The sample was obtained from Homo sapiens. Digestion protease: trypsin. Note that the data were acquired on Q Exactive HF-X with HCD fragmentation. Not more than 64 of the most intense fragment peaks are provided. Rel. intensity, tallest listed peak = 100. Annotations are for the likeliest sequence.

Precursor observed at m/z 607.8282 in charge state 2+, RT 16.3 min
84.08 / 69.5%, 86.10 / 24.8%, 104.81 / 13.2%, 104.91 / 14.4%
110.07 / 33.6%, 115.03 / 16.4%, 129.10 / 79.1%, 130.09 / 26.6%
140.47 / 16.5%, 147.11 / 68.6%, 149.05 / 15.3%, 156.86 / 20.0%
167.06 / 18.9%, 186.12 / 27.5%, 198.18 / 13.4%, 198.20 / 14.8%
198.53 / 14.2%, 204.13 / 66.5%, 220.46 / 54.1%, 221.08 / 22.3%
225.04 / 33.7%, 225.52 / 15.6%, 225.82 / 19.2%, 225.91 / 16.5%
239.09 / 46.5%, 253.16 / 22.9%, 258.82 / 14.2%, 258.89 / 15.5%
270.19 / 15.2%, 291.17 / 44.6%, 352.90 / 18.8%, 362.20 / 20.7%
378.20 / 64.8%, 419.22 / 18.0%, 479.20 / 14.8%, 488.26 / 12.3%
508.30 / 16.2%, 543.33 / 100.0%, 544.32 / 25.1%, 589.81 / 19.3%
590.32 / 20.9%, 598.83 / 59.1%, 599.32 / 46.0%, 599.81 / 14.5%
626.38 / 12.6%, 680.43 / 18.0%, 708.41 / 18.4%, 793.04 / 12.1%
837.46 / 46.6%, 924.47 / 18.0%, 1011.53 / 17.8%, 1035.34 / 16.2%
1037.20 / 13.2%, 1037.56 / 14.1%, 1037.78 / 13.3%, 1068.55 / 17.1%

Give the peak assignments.
imm(K-NH3): 84.08
imm(L/I): 86.10
imm(H): 110.07
y1-H2O: 129.10
y1-NH3: 130.09
y1: 147.11
y2-H2O: 186.12
y2: 204.13
b2-NH3: 253.16
b2: 270.19
y3: 291.17
y4: 378.20
b7++: 419.22
b4: 508.30
parent-H2O++: 598.83
parent-NH3++: 599.32
b6: 708.41
b7: 837.46
b8: 924.47
b9: 1011.53
b10: 1068.55

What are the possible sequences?
LRTHSIESSGK
Assignment confidence: very high, 99%
Alternative assignments: n/a

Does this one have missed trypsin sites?
1 altogether: after R2.

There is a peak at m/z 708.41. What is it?
The ion b6 gives the peak at m/z 708.41; it corresponds to the first 6 residues (LRTHSI), charge 1+.

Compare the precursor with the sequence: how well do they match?
The calculated m/z comes out at 607.8280, for an error of +0.3 ppm.

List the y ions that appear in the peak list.
y1, y2, y3 and y4.